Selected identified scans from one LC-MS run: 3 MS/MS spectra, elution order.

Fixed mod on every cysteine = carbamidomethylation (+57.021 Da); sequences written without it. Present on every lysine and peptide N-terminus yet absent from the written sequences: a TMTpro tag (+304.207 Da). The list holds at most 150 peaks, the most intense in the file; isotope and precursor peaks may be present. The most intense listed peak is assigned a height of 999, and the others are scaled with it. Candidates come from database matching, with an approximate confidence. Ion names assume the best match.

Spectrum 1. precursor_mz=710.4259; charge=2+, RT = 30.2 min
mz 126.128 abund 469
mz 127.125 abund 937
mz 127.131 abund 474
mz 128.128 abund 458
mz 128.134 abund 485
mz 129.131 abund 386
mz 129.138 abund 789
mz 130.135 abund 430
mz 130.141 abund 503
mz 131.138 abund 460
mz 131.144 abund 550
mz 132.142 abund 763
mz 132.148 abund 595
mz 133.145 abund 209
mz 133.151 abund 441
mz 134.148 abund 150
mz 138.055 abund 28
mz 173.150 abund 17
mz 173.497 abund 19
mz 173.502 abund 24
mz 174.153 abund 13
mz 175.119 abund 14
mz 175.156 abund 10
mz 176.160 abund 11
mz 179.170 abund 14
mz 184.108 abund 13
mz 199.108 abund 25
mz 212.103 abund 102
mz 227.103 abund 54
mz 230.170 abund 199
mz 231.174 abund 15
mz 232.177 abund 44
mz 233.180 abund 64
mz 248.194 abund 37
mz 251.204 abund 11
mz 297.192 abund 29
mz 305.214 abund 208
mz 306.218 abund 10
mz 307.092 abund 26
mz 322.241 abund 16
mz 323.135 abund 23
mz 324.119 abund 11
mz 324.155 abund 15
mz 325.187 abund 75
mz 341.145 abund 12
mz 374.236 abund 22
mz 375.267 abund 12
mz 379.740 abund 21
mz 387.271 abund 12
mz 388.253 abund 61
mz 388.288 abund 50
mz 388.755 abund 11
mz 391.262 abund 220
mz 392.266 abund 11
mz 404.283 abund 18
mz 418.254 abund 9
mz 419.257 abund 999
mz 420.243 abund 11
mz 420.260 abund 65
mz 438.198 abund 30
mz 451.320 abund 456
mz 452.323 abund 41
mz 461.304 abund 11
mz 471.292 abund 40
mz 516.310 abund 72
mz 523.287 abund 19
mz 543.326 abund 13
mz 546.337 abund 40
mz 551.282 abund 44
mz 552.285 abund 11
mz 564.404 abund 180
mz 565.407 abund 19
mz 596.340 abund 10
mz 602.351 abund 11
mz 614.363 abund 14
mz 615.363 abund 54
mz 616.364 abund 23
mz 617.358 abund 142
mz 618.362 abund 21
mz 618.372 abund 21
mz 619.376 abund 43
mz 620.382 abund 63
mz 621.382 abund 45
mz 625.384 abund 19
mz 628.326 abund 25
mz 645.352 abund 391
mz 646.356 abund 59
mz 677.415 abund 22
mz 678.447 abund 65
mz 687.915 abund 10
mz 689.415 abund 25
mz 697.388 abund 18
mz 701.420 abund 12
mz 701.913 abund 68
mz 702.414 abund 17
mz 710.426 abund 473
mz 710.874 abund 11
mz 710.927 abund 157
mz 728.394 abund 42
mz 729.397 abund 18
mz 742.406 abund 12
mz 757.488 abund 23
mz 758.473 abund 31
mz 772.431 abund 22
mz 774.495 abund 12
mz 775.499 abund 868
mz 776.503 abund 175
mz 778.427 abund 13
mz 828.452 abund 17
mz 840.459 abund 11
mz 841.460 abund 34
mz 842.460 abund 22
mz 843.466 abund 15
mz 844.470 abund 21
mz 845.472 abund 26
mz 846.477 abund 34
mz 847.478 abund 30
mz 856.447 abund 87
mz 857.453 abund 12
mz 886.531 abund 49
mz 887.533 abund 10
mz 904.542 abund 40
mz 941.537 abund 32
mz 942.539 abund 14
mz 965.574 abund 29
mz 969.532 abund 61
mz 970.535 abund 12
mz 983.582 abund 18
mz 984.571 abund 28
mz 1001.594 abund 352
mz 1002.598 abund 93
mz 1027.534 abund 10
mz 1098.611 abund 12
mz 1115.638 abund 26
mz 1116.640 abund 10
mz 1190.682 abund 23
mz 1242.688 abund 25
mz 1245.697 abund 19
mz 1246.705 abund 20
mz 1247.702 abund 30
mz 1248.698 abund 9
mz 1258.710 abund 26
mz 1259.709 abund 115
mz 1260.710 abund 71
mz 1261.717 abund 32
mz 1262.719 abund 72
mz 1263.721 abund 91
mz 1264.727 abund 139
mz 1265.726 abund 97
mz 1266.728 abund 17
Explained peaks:
451.320 → y1
564.404 → y2
678.447 → y3
775.499 → y4
388.253 → y4²⁺
904.542 → y5
1001.594 → y6
419.257 → b1
516.310 → b2
645.352 → b3
742.406 → b4
856.447 → b5
969.532 → b6
757.488 → y4-H2O
758.473 → y4-NH3
379.740 → y4-NH3²⁺
886.531 → y5-H2O
983.582 → y6-H2O
984.571 → y6-NH3
628.326 → b3-NH3
391.262 → a1
617.358 → a3
828.452 → a5
941.537 → a6
701.420 → precursor-H2O²⁺
701.913 → precursor-NH3²⁺
710.426 → precursor²⁺
184.108 → internal PN-CO
199.108 → internal PE-CO
212.103 → internal PN
227.103 → internal PE
323.135 → internal EPN-H2O
324.155 → internal PEP
325.187 → internal PNI
341.145 → internal EPN
438.198 → internal PEPN
551.282 → internal PEPNI
305.214 → whole tag
126.128 → reporter
127.125 → reporter
127.131 → reporter
128.128 → reporter
128.134 → reporter
129.131 → reporter
129.138 → reporter
130.135 → reporter
130.141 → reporter
131.138 → reporter
131.144 → reporter
132.142 → reporter
132.148 → reporter
133.145 → reporter
133.151 → reporter
134.148 → reporter
306.218 → whole tag 13C
388.755 → y4²⁺ 13C
392.266 → a1 13C
420.260 → b1 13C
452.323 → y1 13C
552.285 → internal PEPNI 13C
565.407 → y2 13C
618.362 → a3 13C
646.356 → b3 13C
702.414 → precursor-NH3²⁺ 13C
710.927 → precursor²⁺ 13C
776.503 → y4 13C
857.453 → b5 13C
887.533 → y5-H2O 13C
942.539 → a6 13C
970.535 → b6 13C
1002.598 → y6 13C
Top hit: NPEPNIK (0.99)

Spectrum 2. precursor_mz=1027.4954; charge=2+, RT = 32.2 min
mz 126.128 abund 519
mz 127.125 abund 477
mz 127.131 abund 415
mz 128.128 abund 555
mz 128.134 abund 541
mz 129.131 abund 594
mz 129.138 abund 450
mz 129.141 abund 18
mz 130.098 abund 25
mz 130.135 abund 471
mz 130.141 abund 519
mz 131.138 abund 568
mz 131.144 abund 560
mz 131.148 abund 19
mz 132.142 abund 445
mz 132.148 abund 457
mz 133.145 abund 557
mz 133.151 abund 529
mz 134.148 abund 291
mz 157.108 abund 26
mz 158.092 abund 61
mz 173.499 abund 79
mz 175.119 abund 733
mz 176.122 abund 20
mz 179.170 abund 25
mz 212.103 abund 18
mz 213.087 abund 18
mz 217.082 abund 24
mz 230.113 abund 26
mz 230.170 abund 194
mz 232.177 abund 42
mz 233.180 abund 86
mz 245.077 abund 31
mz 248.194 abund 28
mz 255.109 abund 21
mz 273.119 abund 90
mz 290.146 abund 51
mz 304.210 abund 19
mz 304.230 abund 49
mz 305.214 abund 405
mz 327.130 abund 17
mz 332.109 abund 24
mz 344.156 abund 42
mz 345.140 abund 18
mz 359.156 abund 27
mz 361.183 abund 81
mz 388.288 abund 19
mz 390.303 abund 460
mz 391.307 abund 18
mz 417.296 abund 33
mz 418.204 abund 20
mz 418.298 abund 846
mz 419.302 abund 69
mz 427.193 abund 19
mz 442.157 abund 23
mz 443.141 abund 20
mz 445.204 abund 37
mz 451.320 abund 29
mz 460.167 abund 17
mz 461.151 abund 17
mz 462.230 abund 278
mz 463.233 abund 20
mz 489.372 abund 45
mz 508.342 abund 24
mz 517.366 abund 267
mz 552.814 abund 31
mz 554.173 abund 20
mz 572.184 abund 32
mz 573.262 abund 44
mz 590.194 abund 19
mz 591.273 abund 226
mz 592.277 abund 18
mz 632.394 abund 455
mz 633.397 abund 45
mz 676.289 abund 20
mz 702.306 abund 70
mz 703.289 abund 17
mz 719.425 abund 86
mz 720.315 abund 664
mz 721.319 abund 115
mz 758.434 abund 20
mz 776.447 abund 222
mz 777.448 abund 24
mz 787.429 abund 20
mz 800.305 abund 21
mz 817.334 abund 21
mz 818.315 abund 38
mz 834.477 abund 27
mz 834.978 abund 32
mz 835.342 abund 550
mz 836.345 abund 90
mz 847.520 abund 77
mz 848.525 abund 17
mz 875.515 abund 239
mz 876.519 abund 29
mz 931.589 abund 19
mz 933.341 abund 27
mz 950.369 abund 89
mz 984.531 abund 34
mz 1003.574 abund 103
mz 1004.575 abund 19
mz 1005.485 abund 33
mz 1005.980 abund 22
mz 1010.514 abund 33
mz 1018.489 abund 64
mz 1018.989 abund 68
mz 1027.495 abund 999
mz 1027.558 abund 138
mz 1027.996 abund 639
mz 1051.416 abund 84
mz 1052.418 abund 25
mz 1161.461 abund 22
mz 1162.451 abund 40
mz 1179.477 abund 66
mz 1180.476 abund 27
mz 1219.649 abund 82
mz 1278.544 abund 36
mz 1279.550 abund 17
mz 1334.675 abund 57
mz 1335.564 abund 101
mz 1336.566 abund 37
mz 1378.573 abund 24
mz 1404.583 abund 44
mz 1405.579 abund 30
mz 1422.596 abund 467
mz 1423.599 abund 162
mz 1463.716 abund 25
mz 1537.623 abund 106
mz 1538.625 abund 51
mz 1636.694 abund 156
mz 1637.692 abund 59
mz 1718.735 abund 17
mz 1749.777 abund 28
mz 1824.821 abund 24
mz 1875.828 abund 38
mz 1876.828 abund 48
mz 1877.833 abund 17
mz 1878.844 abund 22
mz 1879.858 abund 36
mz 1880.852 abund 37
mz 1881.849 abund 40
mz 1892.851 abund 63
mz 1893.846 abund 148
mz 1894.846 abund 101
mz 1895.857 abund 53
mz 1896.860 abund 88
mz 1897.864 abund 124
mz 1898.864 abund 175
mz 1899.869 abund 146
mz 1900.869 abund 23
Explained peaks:
175.119 → y1
290.146 → y2
361.183 → y3
462.230 → y4
591.273 → y5
720.315 → y6
835.342 → y7
950.369 → y8
1051.416 → y9
1179.477 → y10
1278.544 → y11
1335.564 → y12
1422.596 → y13
1537.623 → y14
1636.694 → y15
418.298 → b1
517.366 → b2
632.394 → b3
719.425 → b4
776.447 → b5
875.515 → b6
1003.574 → b7
1219.649 → b9
1334.675 → b10
1463.716 → b11
1879.858 → b15
157.108 → y1-H2O
158.092 → y1-NH3
273.119 → y2-NH3
344.156 → y3-NH3
445.204 → y4-NH3
573.262 → y5-H2O
702.306 → y6-H2O
703.289 → y6-NH3
817.334 → y7-H2O
818.315 → y7-NH3
933.341 → y8-NH3
1161.461 → y10-H2O
1162.451 → y10-NH3
1404.583 → y13-H2O
758.434 → b5-H2O
390.303 → a1
489.372 → a2
847.520 → a6
1018.489 → precursor-H2O²⁺
1027.495 → precursor²⁺
212.103 → internal QT-H2O
217.082 → internal TD
230.113 → internal QT
245.077 → internal DE
327.130 → internal QTD-H2O
332.109 → internal TDD
345.140 → internal QTD
359.156 → internal VDSG
460.167 → internal QTDD
461.151 → internal TDDE
305.214 → whole tag
126.128 → reporter
127.125 → reporter
127.131 → reporter
128.128 → reporter
128.134 → reporter
129.131 → reporter
129.138 → reporter
129.141 → reporter
130.135 → reporter
130.141 → reporter
131.138 → reporter
131.144 → reporter
131.148 → reporter
132.142 → reporter
132.148 → reporter
133.145 → reporter
133.151 → reporter
134.148 → reporter
176.122 → y1 13C
391.307 → a1 13C
419.302 → b1 13C
463.233 → y4 13C
592.277 → y5 13C
633.397 → b3 13C
721.319 → y6 13C
777.448 → b5 13C
836.345 → y7 13C
848.525 → a6 13C
876.519 → b6 13C
1004.575 → b7 13C
1018.989 → precursor-H2O²⁺ 13C
1027.996 → precursor²⁺ 13C
1052.418 → y9 13C
1180.476 → y10 13C
1279.550 → y11 13C
1336.566 → y12 13C
1405.579 → y13-H2O 13C
1423.599 → y13 13C
1538.625 → y14 13C
1637.692 → y15 13C
1880.852 → b15 13C
1881.849 → b15 13C2
Top hit: IVDSGVQTDDEETADR (0.99)

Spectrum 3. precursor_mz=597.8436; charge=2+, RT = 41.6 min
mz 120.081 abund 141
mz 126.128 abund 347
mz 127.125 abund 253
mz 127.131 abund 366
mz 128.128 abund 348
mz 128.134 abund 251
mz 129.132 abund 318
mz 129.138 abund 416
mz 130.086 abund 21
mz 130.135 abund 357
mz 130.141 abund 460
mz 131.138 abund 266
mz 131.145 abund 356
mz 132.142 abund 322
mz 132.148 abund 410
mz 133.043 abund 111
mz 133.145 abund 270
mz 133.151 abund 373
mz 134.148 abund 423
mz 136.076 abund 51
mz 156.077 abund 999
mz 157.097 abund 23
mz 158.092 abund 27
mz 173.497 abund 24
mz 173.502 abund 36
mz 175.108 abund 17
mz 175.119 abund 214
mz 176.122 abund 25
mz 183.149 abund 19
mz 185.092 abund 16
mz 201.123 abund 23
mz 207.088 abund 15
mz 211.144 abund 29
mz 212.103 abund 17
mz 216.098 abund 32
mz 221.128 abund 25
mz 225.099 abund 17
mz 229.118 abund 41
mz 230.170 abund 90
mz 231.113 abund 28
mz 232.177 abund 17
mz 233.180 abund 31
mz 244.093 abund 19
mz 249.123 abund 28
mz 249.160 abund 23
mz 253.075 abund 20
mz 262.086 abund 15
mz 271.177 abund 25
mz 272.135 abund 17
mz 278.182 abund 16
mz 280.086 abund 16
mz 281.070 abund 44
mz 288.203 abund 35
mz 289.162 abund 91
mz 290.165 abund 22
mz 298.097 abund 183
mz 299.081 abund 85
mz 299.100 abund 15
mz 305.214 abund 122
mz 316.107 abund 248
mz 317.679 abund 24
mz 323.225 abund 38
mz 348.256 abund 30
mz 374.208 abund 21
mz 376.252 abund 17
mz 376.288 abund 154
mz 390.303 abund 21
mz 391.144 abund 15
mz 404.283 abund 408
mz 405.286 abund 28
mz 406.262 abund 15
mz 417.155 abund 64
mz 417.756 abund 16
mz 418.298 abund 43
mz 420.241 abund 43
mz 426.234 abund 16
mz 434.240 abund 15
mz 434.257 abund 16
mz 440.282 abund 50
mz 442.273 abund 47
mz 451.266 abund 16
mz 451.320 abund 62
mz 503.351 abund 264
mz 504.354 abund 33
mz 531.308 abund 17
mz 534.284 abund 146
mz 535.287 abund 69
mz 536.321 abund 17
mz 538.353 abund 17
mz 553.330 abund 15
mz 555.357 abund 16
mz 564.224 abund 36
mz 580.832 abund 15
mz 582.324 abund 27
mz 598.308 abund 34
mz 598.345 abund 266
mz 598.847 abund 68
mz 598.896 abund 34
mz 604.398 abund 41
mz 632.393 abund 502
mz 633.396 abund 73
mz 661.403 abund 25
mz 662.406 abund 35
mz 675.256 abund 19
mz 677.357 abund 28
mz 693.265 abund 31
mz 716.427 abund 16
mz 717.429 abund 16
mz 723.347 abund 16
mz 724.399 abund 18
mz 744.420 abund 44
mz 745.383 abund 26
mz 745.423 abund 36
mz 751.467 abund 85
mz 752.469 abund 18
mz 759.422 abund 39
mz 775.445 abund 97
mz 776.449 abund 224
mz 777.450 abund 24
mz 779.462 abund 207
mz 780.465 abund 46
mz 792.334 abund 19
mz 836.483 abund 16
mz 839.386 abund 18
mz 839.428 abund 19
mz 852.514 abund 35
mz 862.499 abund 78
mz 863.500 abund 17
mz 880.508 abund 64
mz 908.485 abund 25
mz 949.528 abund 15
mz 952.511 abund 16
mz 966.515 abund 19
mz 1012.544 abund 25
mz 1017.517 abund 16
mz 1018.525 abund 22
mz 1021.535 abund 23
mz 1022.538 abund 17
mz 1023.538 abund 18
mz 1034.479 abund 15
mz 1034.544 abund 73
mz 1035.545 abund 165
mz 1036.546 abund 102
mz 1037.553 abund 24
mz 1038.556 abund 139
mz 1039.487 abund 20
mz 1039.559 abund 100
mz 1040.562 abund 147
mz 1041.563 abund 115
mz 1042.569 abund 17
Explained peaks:
175.119 → y1
288.203 → y2
451.266 → y3
661.403 → y5
775.445 → y6
420.241 → b1
534.284 → b2
744.420 → b4
158.092 → y1-NH3
271.177 → y2-NH3
434.240 → y3-NH3
716.427 → a4
136.076 → immonium Y
305.214 → whole tag
126.128 → reporter
127.125 → reporter
127.131 → reporter
128.128 → reporter
128.134 → reporter
129.132 → reporter
129.138 → reporter
130.135 → reporter
130.141 → reporter
131.138 → reporter
131.145 → reporter
132.142 → reporter
132.148 → reporter
133.145 → reporter
133.151 → reporter
134.148 → reporter
176.122 → y1 13C
535.287 → b2 13C
745.423 → b4 13C
Top hit: DNPLYIR (0.90)

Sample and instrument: The sample was prepared from Rattus norvegicus. Peptides were produced with trypsin as the protease. Fragmentation: HCD; instrument: Orbitrap Fusion.